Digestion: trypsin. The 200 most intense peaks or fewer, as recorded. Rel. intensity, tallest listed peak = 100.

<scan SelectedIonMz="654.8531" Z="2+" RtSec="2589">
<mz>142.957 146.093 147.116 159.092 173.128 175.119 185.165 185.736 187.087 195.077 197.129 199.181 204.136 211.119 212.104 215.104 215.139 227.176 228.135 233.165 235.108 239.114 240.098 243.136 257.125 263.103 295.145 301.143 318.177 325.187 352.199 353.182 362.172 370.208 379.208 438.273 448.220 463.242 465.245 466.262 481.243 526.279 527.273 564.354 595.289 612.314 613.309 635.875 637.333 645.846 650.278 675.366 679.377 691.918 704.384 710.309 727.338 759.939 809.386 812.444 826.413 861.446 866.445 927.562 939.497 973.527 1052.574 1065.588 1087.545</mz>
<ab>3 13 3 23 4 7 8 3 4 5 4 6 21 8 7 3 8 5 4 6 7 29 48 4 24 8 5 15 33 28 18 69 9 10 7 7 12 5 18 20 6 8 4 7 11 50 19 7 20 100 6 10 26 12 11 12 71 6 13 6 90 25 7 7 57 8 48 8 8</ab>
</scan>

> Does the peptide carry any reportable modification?
No, none.

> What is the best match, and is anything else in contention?
QQLLVDFFNGK
Conf.: 99%

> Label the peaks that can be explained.
m/z 147.116: y1
m/z 199.181: LL-CO internal
m/z 204.136: y2
m/z 215.104: VD internal
m/z 227.176: LL internal
m/z 235.108: DF-CO internal
m/z 239.114: b2-H2O
m/z 240.098: b2-NH3
m/z 257.125: b2
m/z 263.103: DF internal
m/z 295.145: FF internal
m/z 318.177: y3
m/z 352.199: b3-H2O
m/z 353.182: b3-NH3
m/z 362.172: VDF internal
m/z 370.208: b3
m/z 448.220: y4-NH3
m/z 465.245: y4
m/z 466.262: b4-NH3
m/z 564.354: b5-H2O
m/z 595.289: y5-NH3
m/z 612.314: y5
m/z 645.846: precursor-H2O 2+
m/z 679.377: b6-H2O
m/z 710.309: y6-NH3
m/z 727.338: y6
m/z 809.386: y7-NH3
m/z 826.413: y7
m/z 939.497: y8
m/z 973.527: b8-H2O
m/z 1052.574: y9
m/z 1087.545: b9-H2O

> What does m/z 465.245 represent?
m/z 465.245 is due to y4, that is, the last 4 residues (FNGK), charge 1+.

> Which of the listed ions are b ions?
b2 and b3.

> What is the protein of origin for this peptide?
Heat shock 70 kDa protein 3 (HSP70-3, O65719), residues 353 to 363.

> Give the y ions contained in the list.
y1, y2, y3, y4, y5, y6, y7, y8 and y9.